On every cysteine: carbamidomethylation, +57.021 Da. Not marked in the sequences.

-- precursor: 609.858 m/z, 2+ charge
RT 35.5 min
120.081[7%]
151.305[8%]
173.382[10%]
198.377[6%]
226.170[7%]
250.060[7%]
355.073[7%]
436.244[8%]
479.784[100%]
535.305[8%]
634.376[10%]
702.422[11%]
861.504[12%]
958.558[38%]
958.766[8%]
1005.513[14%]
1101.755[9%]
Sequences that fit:
1. LFPGAVVVTSTK (0.90)
PTMs: none
Chemical formula: C57H95N13O16
Calculated monoisotopic mass: 1217.7020 Da
Matched intensity: 68%
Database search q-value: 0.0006
Source protein: Type IV secretory system conjugative DNA transfer (FEAC_25230, A0A0D8FRJ9)
Position in protein: 42-53
Organism: Ferrimicrobium acidiphilum
Precursor neutral mass: 1217.701 Da
Peak identities:
immonium F: 120.081
y4: 436.244
y10^2: 479.784
y5: 535.305
y6: 634.376
y9: 861.504
y10: 958.558

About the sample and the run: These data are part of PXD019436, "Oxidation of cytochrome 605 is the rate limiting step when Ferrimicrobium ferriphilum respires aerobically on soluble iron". Sample origin: Ferrimicrobium acidiphilum DSM 19497. Protein digestion was performed with trypsin. Instrument: Orbitrap Fusion, HCD.